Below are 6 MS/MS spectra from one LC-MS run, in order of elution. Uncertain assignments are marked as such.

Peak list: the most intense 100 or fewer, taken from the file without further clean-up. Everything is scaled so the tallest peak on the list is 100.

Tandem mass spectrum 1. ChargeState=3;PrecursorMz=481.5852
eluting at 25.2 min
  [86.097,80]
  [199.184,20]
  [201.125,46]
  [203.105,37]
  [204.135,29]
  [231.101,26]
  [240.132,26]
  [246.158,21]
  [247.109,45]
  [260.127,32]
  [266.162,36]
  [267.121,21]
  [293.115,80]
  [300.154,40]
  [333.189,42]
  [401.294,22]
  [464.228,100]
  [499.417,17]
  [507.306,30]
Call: KHQLLETEMSAR [85%]; alternatively something else [15%]
Error: -0.7 ppm
Share of listed intensity explained: 50%
Protein match: Spectrin alpha, erythrocytic 1 (SPTA1, A0ABI7X200)
Neutral mass: 1441.734 Da
Explained peaks: 464.228 y4; 86.097 imm(L/I); 333.189 y3; 203.105 internal ET-28; 266.162 b2; 507.306 b4; 231.101 internal ET; 246.158 y2

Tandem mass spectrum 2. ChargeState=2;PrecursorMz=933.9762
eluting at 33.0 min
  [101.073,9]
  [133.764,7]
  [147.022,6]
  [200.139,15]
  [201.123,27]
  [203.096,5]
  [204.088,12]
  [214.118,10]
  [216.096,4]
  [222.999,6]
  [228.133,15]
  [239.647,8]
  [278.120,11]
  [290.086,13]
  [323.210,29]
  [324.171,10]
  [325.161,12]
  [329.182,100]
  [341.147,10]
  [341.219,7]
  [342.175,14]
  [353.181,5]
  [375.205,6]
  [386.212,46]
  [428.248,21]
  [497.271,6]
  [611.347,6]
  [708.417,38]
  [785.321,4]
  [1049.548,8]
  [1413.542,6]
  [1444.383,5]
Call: SIQVNYNPNEPPKPNR [90%]
Error: -0.3 ppm
Share of listed intensity explained: 69%
Protein match: Fibrinogen C-terminal domain-containing protein (FGG, A0ABI7YZQ5)
Neutral mass: 1865.938 Da
Explained peaks: 329.182 b3; 386.212 y3; 708.417 y6; 323.210 internal PPK; 201.123 b2; 428.248 b4; 200.139 internal QV-28; 228.133 internal QV; 342.175 internal QVN; 214.118 internal VN; 341.147 internal PNE; 341.219 internal IQV

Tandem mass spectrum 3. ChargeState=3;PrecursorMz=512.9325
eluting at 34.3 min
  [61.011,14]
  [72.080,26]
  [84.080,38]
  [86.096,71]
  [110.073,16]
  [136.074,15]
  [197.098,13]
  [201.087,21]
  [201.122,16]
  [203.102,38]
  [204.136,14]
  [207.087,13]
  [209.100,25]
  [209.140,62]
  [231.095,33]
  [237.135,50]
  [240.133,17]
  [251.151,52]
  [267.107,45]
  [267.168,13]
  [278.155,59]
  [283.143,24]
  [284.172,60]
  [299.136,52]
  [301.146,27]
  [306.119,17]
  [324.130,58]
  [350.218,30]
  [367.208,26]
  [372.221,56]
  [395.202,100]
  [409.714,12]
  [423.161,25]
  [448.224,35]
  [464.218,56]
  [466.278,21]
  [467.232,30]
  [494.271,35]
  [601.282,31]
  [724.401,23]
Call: SGIHVLSIEHGEMK [55%]; alternatively something else [45%]
Neutral mass: 1535.776 Da
Explained peaks: 395.202 b4; 86.096 imm(L/I); 278.155 y2; 324.130 internal EHG; 464.218 y4; 494.271 b5; 601.282 y5; 350.218 internal IHV; 301.146 y5^2; 72.080 imm(V); 367.208 a4; 466.278 a5; 240.133 b3-18; 306.119 internal EHG-18; 110.073 imm(H)

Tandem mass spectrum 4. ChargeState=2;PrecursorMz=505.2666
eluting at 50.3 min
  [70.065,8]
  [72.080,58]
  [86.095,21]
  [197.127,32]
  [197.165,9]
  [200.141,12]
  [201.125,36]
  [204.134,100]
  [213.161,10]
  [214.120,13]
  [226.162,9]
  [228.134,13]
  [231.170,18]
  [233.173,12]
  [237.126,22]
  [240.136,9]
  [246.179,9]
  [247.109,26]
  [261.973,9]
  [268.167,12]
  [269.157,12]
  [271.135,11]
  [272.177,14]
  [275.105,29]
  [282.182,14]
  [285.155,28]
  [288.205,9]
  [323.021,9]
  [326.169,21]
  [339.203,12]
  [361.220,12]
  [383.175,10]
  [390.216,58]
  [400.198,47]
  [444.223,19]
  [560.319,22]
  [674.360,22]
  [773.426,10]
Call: no peptide assigned
Neutral mass: 1008.519 Da

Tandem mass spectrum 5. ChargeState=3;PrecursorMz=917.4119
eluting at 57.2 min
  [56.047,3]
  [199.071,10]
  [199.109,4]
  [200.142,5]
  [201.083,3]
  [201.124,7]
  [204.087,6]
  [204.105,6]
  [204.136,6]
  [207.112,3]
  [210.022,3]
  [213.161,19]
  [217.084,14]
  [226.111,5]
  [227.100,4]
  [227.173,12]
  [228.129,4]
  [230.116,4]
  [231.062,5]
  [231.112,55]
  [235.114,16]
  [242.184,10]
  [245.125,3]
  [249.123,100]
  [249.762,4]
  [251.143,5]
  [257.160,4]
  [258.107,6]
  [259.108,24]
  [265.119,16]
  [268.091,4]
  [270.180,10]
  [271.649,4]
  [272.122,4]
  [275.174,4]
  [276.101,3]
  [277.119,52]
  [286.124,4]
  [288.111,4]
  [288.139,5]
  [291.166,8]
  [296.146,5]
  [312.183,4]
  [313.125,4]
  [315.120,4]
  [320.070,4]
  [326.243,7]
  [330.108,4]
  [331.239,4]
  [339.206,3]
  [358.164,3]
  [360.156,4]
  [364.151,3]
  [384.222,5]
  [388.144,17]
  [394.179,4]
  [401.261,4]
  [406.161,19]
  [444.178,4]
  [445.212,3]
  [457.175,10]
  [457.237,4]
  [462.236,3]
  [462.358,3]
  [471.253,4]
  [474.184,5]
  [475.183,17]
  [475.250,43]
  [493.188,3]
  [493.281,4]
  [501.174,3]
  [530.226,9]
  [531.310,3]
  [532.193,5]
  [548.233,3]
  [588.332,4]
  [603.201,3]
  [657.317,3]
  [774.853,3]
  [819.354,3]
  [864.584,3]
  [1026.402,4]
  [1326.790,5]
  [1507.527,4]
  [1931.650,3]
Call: EFESMGSESDIFTHLGEHELPSSGK [90%]
Error: -1.4 ppm
Share of listed intensity explained: 42%
Neutral mass: 2749.214 Da
Explained peaks: 249.123 a2; 277.119 b2; 475.250 y5; 259.108 b2-18; 406.161 b3; 388.144 b3-18; 475.183 b4-18; 291.166 y3; 204.136 y2; 588.332 y6; 457.237 y5-18; 272.122 internal PSS; 364.151 internal FES; 493.188 b4; 276.101 internal SMG

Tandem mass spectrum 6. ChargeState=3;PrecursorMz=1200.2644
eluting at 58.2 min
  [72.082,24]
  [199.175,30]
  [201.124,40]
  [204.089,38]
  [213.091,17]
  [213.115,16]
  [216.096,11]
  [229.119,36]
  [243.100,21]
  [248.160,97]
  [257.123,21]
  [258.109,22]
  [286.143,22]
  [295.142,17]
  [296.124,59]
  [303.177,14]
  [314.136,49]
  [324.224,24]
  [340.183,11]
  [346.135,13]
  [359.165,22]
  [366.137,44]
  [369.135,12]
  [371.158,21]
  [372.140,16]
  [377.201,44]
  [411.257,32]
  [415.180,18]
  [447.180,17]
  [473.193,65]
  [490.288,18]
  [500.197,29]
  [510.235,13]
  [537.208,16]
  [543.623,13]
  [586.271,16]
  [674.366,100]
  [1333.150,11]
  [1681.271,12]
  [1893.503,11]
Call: DLEDLGGM[Oxidation]KPTVVTSSGNPSEPLLSQQQPSLETK [60%]; alternatively something else [40%]
Neutral mass: 3597.771 Da
Explained peaks: 674.366 y6; 248.160 y2; 473.193 b4; 296.124 internal PSE-18; 314.136 internal PSE; 377.201 y3; 201.124 a2; 229.119 b2; 411.257 internal PLLS; 72.082 imm(V); 490.288 y4; 415.180 internal EDLG; 586.271 b5; 346.135 internal SSGN; 340.183 internal EPL

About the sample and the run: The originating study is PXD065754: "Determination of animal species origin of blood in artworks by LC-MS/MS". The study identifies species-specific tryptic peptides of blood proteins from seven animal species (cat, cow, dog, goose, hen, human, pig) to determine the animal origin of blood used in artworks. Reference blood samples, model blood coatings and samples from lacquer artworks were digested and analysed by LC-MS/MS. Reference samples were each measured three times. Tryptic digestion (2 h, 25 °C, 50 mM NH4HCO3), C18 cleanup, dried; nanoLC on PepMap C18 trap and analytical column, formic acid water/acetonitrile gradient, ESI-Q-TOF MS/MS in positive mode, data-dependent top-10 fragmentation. Sample details: extract: tryptic peptide digest. Proteins were proteolysed with trypsin. The data come from timsTOF HT.